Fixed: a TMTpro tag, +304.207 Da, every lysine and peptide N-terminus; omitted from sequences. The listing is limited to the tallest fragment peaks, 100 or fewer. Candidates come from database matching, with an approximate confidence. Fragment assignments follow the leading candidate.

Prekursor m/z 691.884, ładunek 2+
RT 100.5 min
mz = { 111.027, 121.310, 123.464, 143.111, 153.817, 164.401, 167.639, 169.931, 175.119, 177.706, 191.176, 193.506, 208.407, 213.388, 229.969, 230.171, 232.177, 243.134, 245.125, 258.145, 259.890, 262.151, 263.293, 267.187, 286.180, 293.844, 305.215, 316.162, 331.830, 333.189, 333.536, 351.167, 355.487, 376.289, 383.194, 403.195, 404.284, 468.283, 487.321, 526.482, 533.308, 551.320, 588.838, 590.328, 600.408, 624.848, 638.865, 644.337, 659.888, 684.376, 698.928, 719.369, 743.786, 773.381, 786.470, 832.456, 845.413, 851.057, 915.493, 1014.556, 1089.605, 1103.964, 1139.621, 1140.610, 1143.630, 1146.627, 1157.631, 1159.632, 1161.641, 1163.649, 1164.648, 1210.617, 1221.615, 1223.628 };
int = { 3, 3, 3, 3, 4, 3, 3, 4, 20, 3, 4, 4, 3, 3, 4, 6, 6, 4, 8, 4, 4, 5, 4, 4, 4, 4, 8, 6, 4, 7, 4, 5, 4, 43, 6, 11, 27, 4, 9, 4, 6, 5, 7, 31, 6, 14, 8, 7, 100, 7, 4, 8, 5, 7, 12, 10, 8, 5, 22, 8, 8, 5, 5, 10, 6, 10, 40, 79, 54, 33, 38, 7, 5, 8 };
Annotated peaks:
ion	m/z
parent-CH4SO²⁺	659.888
a1	376.289
y6	590.328
b1	404.284
y9-CH4SO	915.493
y1	175.119
b5-CH4SO	786.470
y4-NH3	403.195
y8	832.456
b2-CH4SO	487.321
whole tag	305.215
y7	719.369
y2-NH3	245.125
y3	333.189
b3-CH4SO	600.408
y3-NH3	316.162
y5	533.308
y2	262.151
b2	551.320
int. GIS	258.145
Putative IDs:
* VM(+15.99)LEGISASR (99%)
PTMs: oxidation on M2 | Theoretical neutral mass: 1381.7560 Da | Explained intensity: 41% | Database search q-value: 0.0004 | Protein match: Cholesterol 24-hydroxylase (Cyp46a1, Q9WVK8) | Position in protein: 217-226 | Species: Mus musculus | Neutral mass: 1381.753 Da | Residues the ladder does not order: I6-S7

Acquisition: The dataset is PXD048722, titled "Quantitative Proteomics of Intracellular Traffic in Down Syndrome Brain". Material from Mus musculus was analysed. The sample: strain: Ts65Dn x B6C3F1 offspring; material: cerebral cortex synaptic fraction; extract: Triton-insoluble synaptic fraction. Proteolytic enzyme: trypsin. The spectra were recorded on Orbitrap Fusion.